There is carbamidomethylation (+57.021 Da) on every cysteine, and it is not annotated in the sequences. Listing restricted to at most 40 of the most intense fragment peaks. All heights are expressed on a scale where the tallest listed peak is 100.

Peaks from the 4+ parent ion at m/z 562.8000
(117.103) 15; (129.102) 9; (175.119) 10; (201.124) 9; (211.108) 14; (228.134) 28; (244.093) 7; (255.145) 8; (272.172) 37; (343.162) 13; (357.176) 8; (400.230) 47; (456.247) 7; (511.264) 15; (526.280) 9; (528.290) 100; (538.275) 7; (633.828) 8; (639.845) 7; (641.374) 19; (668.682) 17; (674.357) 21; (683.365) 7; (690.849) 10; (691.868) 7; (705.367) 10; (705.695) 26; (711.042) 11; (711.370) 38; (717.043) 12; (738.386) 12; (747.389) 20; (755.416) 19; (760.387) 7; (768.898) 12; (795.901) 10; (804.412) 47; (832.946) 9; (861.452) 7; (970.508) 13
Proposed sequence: VQDLQKLTSHQSQNLQQPR
Estimated confidence: 99%
Calculated mass: 2247.1720 Da
Share of listed intensity explained: 74%
Observed mass: 2247.171 Da
Residues whose order the peaks leave open: L7-Q11
Identified fragments:
(117.103) 15 ?; (129.102) 9 ?; (175.119) 10 y1; (201.124) 9 ?; (211.108) 14 b2-NH3; (228.134) 28 b2; (244.093) 7 internal-QD; (255.145) 8 y2-NH3; (272.172) 37 y2; (343.162) 13 b3; (357.176) 8 internal-QDL; (400.230) 47 y3; (456.247) 7 b4; (511.264) 15 y4-NH3; (526.280) 9 ?; (528.290) 100 y4; (538.275) 7 ?; (633.828) 8 ?; (639.845) 7 b11 2+; (641.374) 19 y5; (668.682) 17 ?; (674.357) 21 y17 3+; (683.365) 7 b12 2+; (690.849) 10 ?; (691.868) 7 ?; (705.367) 10 ?; (705.695) 26 ?; (711.042) 11 ?; (711.370) 38 ?; (717.043) 12 y18 3+; (738.386) 12 y6-NH3; (747.389) 20 b13 2+; (755.416) 19 y6; (760.387) 7 y13-NH3 2+; (768.898) 12 y13 2+; (795.901) 10 b14-NH3 2+; (804.412) 47 b14 2+; (832.946) 9 y14 2+; (861.452) 7 ?; (970.508) 13 y8

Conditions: Sample conditions: run type: standard. Ion dissociation was performed by HCD. Sample: chemically synthesised peptides.